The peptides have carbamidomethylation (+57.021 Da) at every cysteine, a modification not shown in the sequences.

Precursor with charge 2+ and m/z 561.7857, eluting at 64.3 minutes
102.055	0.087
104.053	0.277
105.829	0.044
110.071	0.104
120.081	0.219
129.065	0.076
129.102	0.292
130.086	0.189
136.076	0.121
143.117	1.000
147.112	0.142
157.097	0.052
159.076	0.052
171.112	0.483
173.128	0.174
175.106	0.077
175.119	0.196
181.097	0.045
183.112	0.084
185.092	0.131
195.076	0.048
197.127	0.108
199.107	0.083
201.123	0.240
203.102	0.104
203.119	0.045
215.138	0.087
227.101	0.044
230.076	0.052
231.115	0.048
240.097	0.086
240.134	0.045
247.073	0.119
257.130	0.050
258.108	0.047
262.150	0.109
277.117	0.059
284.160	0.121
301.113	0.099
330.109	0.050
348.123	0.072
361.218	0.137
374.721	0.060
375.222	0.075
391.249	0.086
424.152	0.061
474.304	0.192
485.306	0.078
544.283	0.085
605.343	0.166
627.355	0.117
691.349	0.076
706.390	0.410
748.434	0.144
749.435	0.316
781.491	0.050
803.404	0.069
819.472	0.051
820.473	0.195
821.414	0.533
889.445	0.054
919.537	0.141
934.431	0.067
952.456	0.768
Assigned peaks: 175.12 -> y1 +R | 262.15 -> y2 +S | 361.22 -> y3 +V | 474.30 -> y4 +L | 605.34 -> y5 +M | 706.39 -> y6 +T | 821.41 -> y7 +D | 952.46 -> y8 +M | 171.11 -> b2 +AV | 803.40 -> y7-H2O | 143.12 -> a2 | 203.12 -> internal VM-CO | 231.12 -> internal VM | 247.07 -> internal MD | 330.11 -> internal MDT-H2O | 348.12 -> internal MDT | 104.05 -> imm M
Sequences that fit:
#1 AVMDTMLVSR [firm]
Modifications: none
Elemental formula: C46H83N13O15S2
Backbone bonds with an ion: 8 of 9
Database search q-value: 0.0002
Observed mass: 1121.557 Da

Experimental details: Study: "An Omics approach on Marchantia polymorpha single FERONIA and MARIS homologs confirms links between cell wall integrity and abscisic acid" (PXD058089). Sampled organism(s): Marchantia polymorpha. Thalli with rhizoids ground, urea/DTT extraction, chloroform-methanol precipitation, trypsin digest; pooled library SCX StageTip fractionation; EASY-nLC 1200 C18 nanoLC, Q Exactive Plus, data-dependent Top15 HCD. Recorded for this sample: run type: fraction series; material: thallus with rhizoids; pooled conditions: Tak-1, Tak-2, Mpfer-1, Mpmri-1; extract: strong cation exchange fractionation; fraction: SCX fraction 7. Digestion was done with trypsin. The instrument in this experiment was Q Exactive Plus; ions were fragmented by HCD.